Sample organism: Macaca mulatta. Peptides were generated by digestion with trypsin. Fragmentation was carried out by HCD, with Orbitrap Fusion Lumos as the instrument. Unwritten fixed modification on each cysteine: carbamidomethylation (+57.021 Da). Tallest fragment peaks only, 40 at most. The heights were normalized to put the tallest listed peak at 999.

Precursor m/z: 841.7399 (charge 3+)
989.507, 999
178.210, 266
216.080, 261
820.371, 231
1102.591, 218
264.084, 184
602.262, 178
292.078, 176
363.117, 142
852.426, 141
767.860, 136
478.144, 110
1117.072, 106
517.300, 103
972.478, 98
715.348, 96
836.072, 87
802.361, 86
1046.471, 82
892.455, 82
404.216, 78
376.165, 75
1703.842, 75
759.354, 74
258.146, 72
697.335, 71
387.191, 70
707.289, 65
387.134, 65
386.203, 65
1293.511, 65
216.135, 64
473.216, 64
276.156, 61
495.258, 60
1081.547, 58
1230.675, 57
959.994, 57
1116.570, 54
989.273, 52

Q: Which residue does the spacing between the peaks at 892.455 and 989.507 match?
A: The distance between the peaks is 97.052, which fits the residue mass of proline (P), 97.053.

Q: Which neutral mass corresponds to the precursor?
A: Evaluating 3 × (m/z − 1.00728) gives 2522.198 Da.

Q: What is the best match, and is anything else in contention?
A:
1. CMADKTLPECSKLPNNFLQEK 0.99

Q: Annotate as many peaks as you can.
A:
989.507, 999 y8
178.210, 266 ?
216.080, 261 ?
820.371, 231 b7
1102.591, 218 y9
264.084, 184 a2
602.262, 178 internal-PECSK
292.078, 176 b2
363.117, 142 b3
852.426, 141 y14²⁺
767.860, 136 b13²⁺
478.144, 110 b4
1117.072, 106 y19²⁺+i
517.300, 103 y4
972.478, 98 y8-NH3
715.348, 96 internal-PECSKL
836.072, 87 parent-NH3³⁺
802.361, 86 b7-H2O
1046.471, 82 b9
892.455, 82 y7
404.216, 78 y3
376.165, 75 internal-CSK
1703.842, 75 y14
759.354, 74 b13-NH3²⁺
258.146, 72 y2-H2O
697.335, 71 ?
387.191, 70 y3-NH3
707.289, 65 b6
387.134, 65 internal-PEC
386.203, 65 y3-H2O
1293.511, 65 ?
216.135, 64 internal-SK
473.216, 64 internal-PNNF
276.156, 61 y2
495.258, 60 y8²⁺
1081.547, 58 ?
1230.675, 57 y10
959.994, 57 ?
1116.570, 54 y19²⁺
989.273, 52 ?

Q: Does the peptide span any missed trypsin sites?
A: 2, on the C-terminal side of K5 and K12.

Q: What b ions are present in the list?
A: b2, b3, b4, b6, b7, b9 and b13.

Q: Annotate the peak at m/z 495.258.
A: That's y8²⁺ at m/z 495.258, in other words the last 8 residues (PNNFLQEK), charge 2+.